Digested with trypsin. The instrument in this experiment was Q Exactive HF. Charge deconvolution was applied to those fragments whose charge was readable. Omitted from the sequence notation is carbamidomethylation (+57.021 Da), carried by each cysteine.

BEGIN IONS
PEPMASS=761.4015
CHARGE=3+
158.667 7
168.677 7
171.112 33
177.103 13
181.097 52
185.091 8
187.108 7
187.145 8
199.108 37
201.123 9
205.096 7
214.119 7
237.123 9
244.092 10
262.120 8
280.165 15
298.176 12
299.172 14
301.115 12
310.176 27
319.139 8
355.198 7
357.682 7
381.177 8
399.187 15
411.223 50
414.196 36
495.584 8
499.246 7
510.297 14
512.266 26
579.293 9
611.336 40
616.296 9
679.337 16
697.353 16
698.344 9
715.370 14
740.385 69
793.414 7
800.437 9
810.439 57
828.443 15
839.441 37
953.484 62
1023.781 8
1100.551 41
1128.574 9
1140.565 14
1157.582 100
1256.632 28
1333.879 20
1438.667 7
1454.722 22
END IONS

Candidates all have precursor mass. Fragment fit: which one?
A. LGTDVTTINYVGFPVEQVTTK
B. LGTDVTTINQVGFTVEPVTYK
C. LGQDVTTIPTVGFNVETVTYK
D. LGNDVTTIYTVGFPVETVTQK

Selected: C, LGQDVTTIPTVGFNVETVTYK. Totals of matched b and y ions: 1 for A, 4 for B, 16 for C and 2 for D.

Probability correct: 0.99
Labelled peaks: 310.176 = y2, 411.223 = y3, 510.297 = y4, 611.336 = y5, 740.385 = y6, 839.441 = y7, 953.484 = y8, 1100.551 = y9, 1157.582 = y10, 579.293 = y10 2+, 1256.632 = y11, 171.112 = b2, 299.172 = b3, 414.196 = b4, 715.370 = b7, 828.443 = b8, 1140.565 = y10-NH3, 697.353 = b7-H2O, 698.344 = b7-NH3, 810.439 = b8-H2O, 177.103 = int GF-CO, 181.097 = int PT-H2O, 199.108 = int PT, 201.123 = int VT, 205.096 = int GF, 214.119 = int NV, 244.092 = int QD, 262.120 = int FN, 280.165 = int PTV-H2O, 298.176 = int PTV, 301.115 = int GQD, 319.139 = int GFN, 355.198 = int PTVG